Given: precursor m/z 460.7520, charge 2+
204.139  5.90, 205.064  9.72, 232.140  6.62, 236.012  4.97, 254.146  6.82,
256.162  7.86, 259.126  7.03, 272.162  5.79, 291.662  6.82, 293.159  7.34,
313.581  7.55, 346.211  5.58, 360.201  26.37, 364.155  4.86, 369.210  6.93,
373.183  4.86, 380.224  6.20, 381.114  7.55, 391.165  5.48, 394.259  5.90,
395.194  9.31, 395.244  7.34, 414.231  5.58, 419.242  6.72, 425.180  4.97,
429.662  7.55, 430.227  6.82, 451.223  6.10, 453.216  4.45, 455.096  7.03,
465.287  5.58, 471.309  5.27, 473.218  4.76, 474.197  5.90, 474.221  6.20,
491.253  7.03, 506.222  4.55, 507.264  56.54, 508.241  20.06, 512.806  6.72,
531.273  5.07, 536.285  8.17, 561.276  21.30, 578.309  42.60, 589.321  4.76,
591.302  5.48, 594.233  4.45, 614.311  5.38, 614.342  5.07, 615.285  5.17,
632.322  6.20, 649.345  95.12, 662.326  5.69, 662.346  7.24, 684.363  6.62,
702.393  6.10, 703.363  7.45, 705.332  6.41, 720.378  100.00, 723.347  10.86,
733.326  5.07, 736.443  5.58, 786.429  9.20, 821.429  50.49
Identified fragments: 254.146: b3-H2O, 272.162: b3, 360.201: y3, 414.231: b5, 507.264: y4, 561.276: y5-NH3, 578.309: y5, 632.322: y6-NH3, 649.345: y6, 703.363: y7-NH3, 720.378: y7, 821.429: y8
Best match: VTAAAFGQR - 0.99
Modified residues: none | Formula: C40H65N13O12 | Calculated monoisotopic mass: 919.4876 Da | Error: +2.0 ppm | Bond coverage: 6 of 8 | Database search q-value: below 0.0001 | From protein: Ribosomal RNA small subunit methyltransferase A (rsmA, Q9A7N5) | Residues: 201-209 | Measured neutral mass: 919.489 Da

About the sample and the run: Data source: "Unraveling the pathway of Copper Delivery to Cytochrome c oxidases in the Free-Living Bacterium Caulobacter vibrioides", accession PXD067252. The sample originates from Caulobacter vibrioides NA1000. Sample details: strain: NA1000; material: whole cells. The digest was prepared with trypsin. Instrument for these spectra: timsTOF Pro.